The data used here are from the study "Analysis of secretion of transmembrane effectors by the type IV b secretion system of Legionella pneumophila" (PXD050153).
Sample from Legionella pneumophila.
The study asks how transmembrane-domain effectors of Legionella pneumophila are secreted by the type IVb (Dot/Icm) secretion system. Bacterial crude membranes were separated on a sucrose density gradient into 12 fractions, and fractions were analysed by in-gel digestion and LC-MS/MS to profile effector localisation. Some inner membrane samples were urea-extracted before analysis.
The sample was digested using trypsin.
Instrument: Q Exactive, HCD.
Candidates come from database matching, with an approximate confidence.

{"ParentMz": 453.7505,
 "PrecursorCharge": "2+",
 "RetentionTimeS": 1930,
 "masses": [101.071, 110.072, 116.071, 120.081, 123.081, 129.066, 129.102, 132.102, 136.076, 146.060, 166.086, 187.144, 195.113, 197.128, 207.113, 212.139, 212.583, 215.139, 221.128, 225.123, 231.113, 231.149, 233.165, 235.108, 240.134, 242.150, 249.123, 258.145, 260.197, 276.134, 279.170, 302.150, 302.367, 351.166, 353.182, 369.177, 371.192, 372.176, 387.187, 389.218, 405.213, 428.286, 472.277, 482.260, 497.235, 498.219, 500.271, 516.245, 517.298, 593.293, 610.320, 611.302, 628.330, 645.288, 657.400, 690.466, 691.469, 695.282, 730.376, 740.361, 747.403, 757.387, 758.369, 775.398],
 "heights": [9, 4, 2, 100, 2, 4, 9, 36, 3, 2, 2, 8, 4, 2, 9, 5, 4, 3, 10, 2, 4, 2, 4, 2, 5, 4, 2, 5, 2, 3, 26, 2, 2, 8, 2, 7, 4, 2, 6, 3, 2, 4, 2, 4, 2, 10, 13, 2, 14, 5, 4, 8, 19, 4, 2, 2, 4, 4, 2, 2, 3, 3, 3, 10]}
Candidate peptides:
  KEELQFL (confidence 98%)
Matched intensity: 64%
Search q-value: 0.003
Measured neutral mass: 905.486 Da
Cleavage: one end was not made by the enzyme
Residues the ladder does not order: K1-E2
Matched peaks: imm Q (101.07) | imm F (120.08) | y1 (132.10) | b2-H2O (240.13) | int(LQ) (242.15) | b2 (258.15) | int(QF) (276.13) | y2 (279.17) | int(ELQ-H2O) (353.18) | b3-H2O (369.18) | int(ELQ) (371.19) | int(EEL) (372.18) | b3 (387.19) | y3-H2O (389.22) | a4 (472.28) | b4-H2O (482.26) | b4 (500.27) | b5-H2O (610.32) | b5-NH3 (611.30) | b5 (628.33) | a6 (747.40) | b6-H2O (757.39) | b6-NH3 (758.37) | b6 (775.40)